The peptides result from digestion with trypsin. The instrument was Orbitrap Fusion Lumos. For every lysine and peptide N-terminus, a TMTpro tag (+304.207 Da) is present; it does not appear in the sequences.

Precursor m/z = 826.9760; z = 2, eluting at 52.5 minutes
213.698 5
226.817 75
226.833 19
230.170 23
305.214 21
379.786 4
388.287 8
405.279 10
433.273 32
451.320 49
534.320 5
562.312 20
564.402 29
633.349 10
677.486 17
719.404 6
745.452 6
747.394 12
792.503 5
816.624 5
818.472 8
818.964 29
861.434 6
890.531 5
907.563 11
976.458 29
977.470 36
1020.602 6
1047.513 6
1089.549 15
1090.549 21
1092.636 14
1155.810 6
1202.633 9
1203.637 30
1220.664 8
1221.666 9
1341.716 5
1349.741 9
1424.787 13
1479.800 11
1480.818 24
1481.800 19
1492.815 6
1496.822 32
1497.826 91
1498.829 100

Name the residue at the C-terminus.
K = lysine.

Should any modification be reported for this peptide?
No reportable modification.

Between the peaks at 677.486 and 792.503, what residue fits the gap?
Peak-to-peak difference 115.017; matches aspartate (D), residue mass 115.027.

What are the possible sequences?
QEANNDILK
Probability: 99%

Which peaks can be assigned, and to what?
451.320 y1+ +K; 564.402 y2+ +L; 677.486 y3+ +I; 792.503 y4+ +D; 1020.602 y6+ +NN; 1220.664 y8+ +EA; 433.273 b1+ +Q; 562.312 b2+ +E; 633.349 b3+ +A; 747.394 b4+ +N; 861.434 b5+ +N; 976.458 b6+ +D; 1089.549 b7+ +I; 1202.633 b8+ +L; 1203.637 y8-NH3+; 405.279 a1+; 534.320 a2+; 719.404 a4+; 818.472 precursor-NH3++; 305.214 tag ion; 977.470 b6+ iso1; 1221.666 y8+ iso1

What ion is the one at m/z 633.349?
The signal at m/z 633.349 is annotated b3+: the first 3 residues (QEA), charge 1+.

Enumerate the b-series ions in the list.
b1, b2, b3, b4, b5, b6, b7 and b8.

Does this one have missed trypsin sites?
No missed cleavages.